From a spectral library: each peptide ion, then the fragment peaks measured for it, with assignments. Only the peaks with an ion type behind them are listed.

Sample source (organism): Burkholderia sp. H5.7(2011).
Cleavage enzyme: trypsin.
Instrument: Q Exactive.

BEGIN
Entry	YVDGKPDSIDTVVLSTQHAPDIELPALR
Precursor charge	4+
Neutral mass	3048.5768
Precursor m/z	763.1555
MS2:
ion at 209.104, 84 "internal HA"
ion at 213.161, 43 "internal VL"
ion at 228.651, 62 "y4²⁺"
ion at 235.145, 588 "a2"
ion at 263.140, 217 "b2"
ion at 301.151, 54 "internal DGK"
ion at 378.167, 58 "b3"
ion at 438.214, 41 "internal TQHA"
ion at 439.267, 39 "y4-NH3"
ion at 454.206, 51 "internal STQH"
ion at 456.294, 421 "y4"
ion at 528.231, 65 "internal PDSID"
ion at 563.283, 96 "b5"
ion at 569.378, 188 "y5"
ion at 587.275, 187 "b11-H2O²⁺"
ion at 596.281, 161 "b11²⁺"
ion at 616.348, 127 "y11²⁺"
ion at 636.809, 88 "b12-H2O²⁺"
ion at 698.422, 123 "y6"
ion at 730.898, 88 "y13²⁺"
ion at 774.418, 316 "y14²⁺"
ion at 811.510, 169 "y7"
ion at 830.957, 328 "y15²⁺"
ion at 880.491, 398 "y16²⁺"
ion at 929.822, 49 "y26³⁺"
ion at 930.017, 55 "y17²⁺"
ion at 930.517, 88 "y17²⁺ M+1"
ion at 975.481, 82 "b9"
ion at 1023.586, 999 "y9"
ion at 1090.513, 72 "b10"
ion at 1094.622, 352 "y10"
ion at 1173.548, 189 "b11-H2O"
ion at 1174.534, 84 "b11-NH3"
ion at 1191.563, 199 "b11"
ion at 1231.682, 150 "y11"
ion at 1244.162, 70 "y23²⁺"
ion at 1290.627, 121 "b12"
ion at 1389.688, 36 "b13"
END
Probability: 0.99

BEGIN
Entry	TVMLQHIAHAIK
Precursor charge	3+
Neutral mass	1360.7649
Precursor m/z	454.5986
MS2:
ion at 101.072, 169 "imm Q"
ion at 104.053, 131 "imm M"
ion at 110.072, 111 "imm H"
ion at 129.103, 208 "y1-H2O"
ion at 130.087, 85 "y1-NH3"
ion at 147.113, 144 "y1"
ion at 173.129, 999 "a2"
ion at 201.124, 168 "b2"
ion at 203.121, 62 "internal VM-CO"
ion at 209.104, 31 "internal AH"
ion at 217.137, 180 "internal ML-CO"
ion at 231.115, 35 "internal VM"
ion at 242.150, 30 "internal LQ"
ion at 245.132, 48 "internal ML"
ion at 260.197, 65 "y2"
ion at 280.140, 35 "internal AHA"
ion at 322.187, 63 "internal HIA"
ion at 331.235, 51 "y3"
ion at 373.192, 32 "internal MLQ"
ion at 379.211, 27 "internal LQH"
ion at 393.225, 42 "internal IAHA"
ion at 395.241, 66 "y7²⁺"
ion at 450.760, 86 "y8-NH3²⁺"
ion at 459.268, 140 "y8²⁺"
ion at 468.293, 44 "y4"
ion at 510.249, 49 "internal MLQH"
ion at 515.813, 57 "y9²⁺"
ion at 539.332, 129 "y5"
ion at 581.333, 191 "y10²⁺"
ion at 652.414, 104 "y6"
ion at 789.474, 163 "y7"
ion at 900.508, 41 "y8-NH3"
ion at 917.531, 48 "y8"
END
Probability: 0.99

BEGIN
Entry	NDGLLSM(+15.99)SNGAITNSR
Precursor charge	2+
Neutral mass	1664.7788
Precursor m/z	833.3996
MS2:
ion at 175.118, 184 "y1"
ion at 230.077, 812 "b2"
ion at 262.150, 108 "y2"
ion at 270.073, 63 "b3-NH3"
ion at 286.140, 76 "internal DGL"
ion at 287.099, 999 "b3"
ion at 372.186, 196 "a4"
ion at 376.193, 101 "y3"
ion at 400.185, 557 "b4"
ion at 477.242, 507 "y4"
ion at 590.326, 217 "y5"
ion at 718.381, 248 "y7"
ion at 815.400, 56 "y8-NH3"
ion at 919.459, 604 "y9"
ion at 1002.491, 292 "y10-CH4SO"
ion at 1066.484, 237 "y10"
ion at 1089.529, 747 "y11-CH4SO"
ion at 1136.508, 77 "y11-NH3"
ion at 1153.527, 904 "y11"
ion at 1202.611, 488 "y12-CH4SO"
ion at 1266.615, 420 "y12"
END
Probability: 0.99